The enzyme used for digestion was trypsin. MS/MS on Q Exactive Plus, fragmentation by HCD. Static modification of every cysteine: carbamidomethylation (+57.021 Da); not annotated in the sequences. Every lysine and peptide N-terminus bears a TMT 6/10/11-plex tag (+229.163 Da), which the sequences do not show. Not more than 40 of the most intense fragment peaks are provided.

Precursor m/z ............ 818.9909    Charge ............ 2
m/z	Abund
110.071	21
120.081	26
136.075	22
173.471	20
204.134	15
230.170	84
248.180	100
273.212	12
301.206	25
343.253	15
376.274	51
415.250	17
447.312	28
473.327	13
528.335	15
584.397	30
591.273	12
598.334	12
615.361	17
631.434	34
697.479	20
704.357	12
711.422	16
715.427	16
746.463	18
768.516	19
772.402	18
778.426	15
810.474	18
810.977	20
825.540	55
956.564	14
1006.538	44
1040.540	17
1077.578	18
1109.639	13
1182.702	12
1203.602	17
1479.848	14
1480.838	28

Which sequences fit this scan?
ANLSYLDALAK, good, 90%

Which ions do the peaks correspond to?
376.274 = y1; 447.312 = y2; 631.434 = y4; 746.463 = y5; 1109.639 = y8; 301.206 = b1; 415.250 = b2; 528.335 = b3; 615.361 = b4; 778.426 = b5; 1006.538 = b7; 1077.578 = b8; 598.334 = b4-NH3; 273.212 = a1; 810.474 = prec-NH3²⁺; 136.075 = imm(Y); 230.170 = intact tag; 810.977 = prec-NH3²⁺+i